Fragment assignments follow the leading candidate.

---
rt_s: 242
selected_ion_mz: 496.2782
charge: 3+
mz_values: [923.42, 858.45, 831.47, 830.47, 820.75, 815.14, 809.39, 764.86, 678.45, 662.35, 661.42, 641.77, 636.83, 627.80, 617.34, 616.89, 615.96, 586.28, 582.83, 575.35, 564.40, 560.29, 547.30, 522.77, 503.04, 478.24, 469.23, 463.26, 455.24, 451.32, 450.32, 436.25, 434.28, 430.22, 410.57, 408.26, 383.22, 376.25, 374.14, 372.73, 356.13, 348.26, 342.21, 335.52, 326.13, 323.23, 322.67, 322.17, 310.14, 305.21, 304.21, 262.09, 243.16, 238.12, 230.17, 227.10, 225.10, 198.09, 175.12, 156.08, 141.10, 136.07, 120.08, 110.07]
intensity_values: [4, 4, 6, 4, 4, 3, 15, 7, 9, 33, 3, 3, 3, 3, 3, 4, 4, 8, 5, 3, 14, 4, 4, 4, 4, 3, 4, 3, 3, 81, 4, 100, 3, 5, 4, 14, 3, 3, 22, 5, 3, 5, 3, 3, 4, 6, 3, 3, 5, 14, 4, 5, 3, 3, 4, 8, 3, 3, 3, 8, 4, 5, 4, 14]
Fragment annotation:
y1 +K[+304.2071]: 451.32
y2 +I: 564.40
y3 +N: 678.45
b1 +[+304.2071]-M: 436.25
b3 +PE: 662.35
b4 +M[+15.9949]: 809.39
b5 +N: 923.42
y3-NH3: 661.42
a1: 408.26
int PE: 227.10
int M[+15.9949]N: 262.09
int PEM[+15.9949]-H2O: 356.13
int PEM[+15.9949]: 374.14
intact tag: 305.21
Peptide: [+304.2071]-MPEM[+15.9949]NIK[+304.2071]
Assignment confidence: fairly high
PTMs: a TMTpro tag on the N-terminus, oxidation on M4 and a TMTpro tag on K7; Molecular formula: C52[13C]14H113N11[15N]4O18S2; Calculated mass: 1485.8181 Da; Intensity explained: 61%; Bonds covered: 5 of 6; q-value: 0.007; Precursor neutral mass: 1485.813 Da; Residues whose order the peaks leave open: P2-E3

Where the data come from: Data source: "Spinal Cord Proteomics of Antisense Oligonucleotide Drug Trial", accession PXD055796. The sample was prepared from Homo sapiens. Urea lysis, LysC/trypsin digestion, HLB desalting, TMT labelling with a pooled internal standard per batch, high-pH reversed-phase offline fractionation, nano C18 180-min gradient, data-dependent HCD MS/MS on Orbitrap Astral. Recorded for this sample: run type: fraction series; material: spinal cord tissue; extract: high-pH reversed-phase peptide fraction; fraction: 05. Digestion of the proteins employed trypsin. The instrument was Orbitrap Astral, and the fragmentation method was HCD.